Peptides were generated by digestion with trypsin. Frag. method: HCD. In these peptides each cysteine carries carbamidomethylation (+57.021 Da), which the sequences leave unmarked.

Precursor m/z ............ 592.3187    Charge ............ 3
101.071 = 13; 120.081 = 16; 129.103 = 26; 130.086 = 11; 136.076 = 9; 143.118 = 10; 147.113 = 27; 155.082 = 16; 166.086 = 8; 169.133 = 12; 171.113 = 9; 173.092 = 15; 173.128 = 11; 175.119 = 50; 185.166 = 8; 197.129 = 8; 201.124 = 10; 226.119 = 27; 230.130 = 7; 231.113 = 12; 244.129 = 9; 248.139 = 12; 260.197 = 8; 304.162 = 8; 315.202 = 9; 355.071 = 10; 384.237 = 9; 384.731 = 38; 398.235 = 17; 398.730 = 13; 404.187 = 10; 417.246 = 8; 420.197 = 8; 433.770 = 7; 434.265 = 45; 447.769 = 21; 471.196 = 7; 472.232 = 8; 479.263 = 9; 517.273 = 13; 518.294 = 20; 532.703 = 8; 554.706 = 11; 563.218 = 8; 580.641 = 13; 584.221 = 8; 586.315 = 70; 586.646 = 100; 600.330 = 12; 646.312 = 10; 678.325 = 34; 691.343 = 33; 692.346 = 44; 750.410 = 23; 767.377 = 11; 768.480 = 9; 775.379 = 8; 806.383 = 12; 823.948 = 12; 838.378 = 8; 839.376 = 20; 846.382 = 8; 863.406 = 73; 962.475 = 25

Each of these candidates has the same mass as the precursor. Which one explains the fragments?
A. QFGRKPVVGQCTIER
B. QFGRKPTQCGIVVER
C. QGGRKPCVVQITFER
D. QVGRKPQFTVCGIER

The answer is A. Series b and y, matched ions: 10 for A, 4 for B, 4 for C and 4 for D.

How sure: 99%
Fragment ions: y1 175.12 | y2 304.16 | y3 417.25 | y4 518.29 | y5 678.33 | y6 806.38 | y7 863.41 | y8 962.48 | y13²⁺ 750.41 | y14²⁺ 823.95 | y7-NH3 846.38 | b4-NH3 472.23 | b5-NH3 600.33 | b7-H2O²⁺ 398.24 | b7-NH3²⁺ 398.73 | b8-H2O²⁺ 447.77 | a1 101.07 | a2 248.14 | p-H2O³⁺ 586.32 | p-NH3³⁺ 586.65 | internal-PV-CO 169.13 | internal-PV 197.13 | imm. F 120.08